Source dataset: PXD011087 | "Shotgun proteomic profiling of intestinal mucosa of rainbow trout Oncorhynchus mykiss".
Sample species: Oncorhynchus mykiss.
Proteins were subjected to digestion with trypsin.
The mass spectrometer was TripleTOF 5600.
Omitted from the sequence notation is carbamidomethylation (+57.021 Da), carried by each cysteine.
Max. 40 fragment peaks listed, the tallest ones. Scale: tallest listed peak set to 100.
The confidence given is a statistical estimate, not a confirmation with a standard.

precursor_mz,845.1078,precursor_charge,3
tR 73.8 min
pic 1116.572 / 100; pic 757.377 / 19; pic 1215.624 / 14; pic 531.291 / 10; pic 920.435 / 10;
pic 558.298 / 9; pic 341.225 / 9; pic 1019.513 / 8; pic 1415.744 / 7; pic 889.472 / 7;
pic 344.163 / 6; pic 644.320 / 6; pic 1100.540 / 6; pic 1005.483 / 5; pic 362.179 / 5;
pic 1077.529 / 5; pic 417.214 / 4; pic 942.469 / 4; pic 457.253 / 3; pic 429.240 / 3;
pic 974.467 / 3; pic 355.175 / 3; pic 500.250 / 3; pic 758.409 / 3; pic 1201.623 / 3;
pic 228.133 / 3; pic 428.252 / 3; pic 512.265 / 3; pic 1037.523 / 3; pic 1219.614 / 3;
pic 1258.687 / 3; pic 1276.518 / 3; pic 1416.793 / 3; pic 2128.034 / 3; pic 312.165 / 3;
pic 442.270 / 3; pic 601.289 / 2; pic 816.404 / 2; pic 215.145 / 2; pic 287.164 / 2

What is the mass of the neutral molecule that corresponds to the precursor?
Evaluating 3 × (m/z − 1.00728) gives 2532.302 Da.

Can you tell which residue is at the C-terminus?
R (arginine).

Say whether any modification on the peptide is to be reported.
Negative.

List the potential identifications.
#1 NLLSDTPYTITVVPVYPEGEGLR, 99%

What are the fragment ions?
1116.572 y10+
757.377 y7+
1215.624 y11+
531.291 y5+
920.435 y8+
341.225 b3+
1019.513 y9+
1415.744 y13+
644.320 b6+
1100.540 b10-H2O+
1005.483 b9+
1201.623 b11-H2O+
228.133 b2+
428.252 b4+
1219.614 b11+